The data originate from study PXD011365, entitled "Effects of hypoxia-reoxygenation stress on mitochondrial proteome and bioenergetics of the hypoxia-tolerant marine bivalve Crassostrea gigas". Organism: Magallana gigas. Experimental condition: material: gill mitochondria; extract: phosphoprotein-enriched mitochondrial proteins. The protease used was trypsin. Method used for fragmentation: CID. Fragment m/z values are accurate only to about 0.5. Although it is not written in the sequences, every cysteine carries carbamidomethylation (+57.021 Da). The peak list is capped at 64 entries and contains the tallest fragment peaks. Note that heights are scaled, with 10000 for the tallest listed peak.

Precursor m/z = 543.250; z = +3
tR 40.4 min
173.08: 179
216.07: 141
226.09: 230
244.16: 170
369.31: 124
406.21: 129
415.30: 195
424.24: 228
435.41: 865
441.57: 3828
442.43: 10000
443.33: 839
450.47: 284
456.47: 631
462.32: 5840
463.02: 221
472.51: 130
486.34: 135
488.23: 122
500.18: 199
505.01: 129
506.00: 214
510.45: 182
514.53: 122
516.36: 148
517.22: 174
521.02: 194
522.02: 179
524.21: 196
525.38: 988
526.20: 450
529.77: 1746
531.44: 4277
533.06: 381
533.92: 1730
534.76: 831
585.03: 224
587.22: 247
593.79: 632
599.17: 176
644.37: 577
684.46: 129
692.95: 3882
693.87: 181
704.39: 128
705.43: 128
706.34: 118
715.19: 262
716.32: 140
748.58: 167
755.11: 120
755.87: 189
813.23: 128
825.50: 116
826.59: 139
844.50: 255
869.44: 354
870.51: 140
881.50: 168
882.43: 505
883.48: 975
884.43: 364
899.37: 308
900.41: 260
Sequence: ENPTQNDIETMHAK (99%)
Elemental formula: C66H106N20O26S
Backbone bonds with an ion: 5 of 13
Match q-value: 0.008
Precursor neutral mass: 1626.728 Da
Order not shown by the fragments: E1-N2, N6-E9, T10-K14
Fragment assignments: 587.22 y5 | 529.77 y9++ | 593.79 y10++ | 644.37 y11++ | 692.95 y12++ | 462.32 y12+++ | 442.43 b4 | 226.09 b2-H2O | 443.33 b4 M+1